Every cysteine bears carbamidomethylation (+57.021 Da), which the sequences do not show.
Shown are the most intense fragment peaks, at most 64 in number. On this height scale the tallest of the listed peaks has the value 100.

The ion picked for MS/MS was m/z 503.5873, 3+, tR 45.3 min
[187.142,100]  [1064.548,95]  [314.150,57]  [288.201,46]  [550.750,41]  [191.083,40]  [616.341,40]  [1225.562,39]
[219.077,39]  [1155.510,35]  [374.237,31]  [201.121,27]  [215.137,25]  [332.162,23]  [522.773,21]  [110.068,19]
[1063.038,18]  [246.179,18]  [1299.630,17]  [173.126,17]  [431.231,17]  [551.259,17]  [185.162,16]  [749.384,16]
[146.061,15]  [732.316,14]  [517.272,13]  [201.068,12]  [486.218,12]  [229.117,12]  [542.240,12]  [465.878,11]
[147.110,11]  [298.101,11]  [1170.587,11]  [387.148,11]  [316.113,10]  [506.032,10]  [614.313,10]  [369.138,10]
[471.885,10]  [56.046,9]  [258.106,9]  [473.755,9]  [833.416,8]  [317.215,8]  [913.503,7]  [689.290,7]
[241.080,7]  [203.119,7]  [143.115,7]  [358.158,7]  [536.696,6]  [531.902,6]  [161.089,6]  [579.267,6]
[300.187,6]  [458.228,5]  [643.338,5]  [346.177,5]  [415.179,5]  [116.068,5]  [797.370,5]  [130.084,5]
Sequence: HHIPQVSSDFDVK, 60%
Observed mass: 1507.740 Da
Matched peaks:
[187.142,100][n/a]  [1064.548,95][n/a]  [314.150,57][n/a]  [288.201,46][n/a]  [550.750,41][n/a]  [191.083,40][n/a]  [616.341,40][n/a]  [1225.562,39][n/a]
[219.077,39][n/a]  [1155.510,35][n/a]  [374.237,31][n/a]  [201.121,27][n/a]  [215.137,25][n/a]  [332.162,23][n/a]  [522.773,21][n/a]  [110.068,19][H immonium]
[1063.038,18][n/a]  [246.179,18][y2]  [1299.630,17][n/a]  [173.126,17][n/a]  [431.231,17][n/a]  [551.259,17][n/a]  [185.162,16][n/a]  [749.384,16][n/a]
[146.061,15][n/a]  [732.316,14][n/a]  [517.272,13][n/a]  [201.068,12][n/a]  [486.218,12][n/a]  [229.117,12][n/a]  [542.240,12][n/a]  [465.878,11][n/a]
[147.110,11][n/a]  [298.101,11][n/a]  [1170.587,11][n/a]  [387.148,11][n/a]  [316.113,10][n/a]  [506.032,10][n/a]  [614.313,10][n/a]  [369.138,10][n/a]
[471.885,10][n/a]  [56.046,9][n/a]  [258.106,9][n/a]  [473.755,9][n/a]  [833.416,8][n/a]  [317.215,8][n/a]  [913.503,7][n/a]  [689.290,7][n/a]
[241.080,7][n/a]  [203.119,7][n/a]  [143.115,7][n/a]  [358.158,7][n/a]  [536.696,6][n/a]  [531.902,6][n/a]  [161.089,6][n/a]  [579.267,6][n/a]
[300.187,6][n/a]  [458.228,5][n/a]  [643.338,5][n/a]  [346.177,5][n/a]  [415.179,5][n/a]  [116.068,5][n/a]  [797.370,5][y7]  [130.084,5][y1-17]

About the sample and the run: This sample is of Cuniculiplasma divulgatum origin. The sample: strain: S5 (JCM 30642T); material: cells; medium: modified DSMZ medium 88. Digestion of the proteins employed trypsin.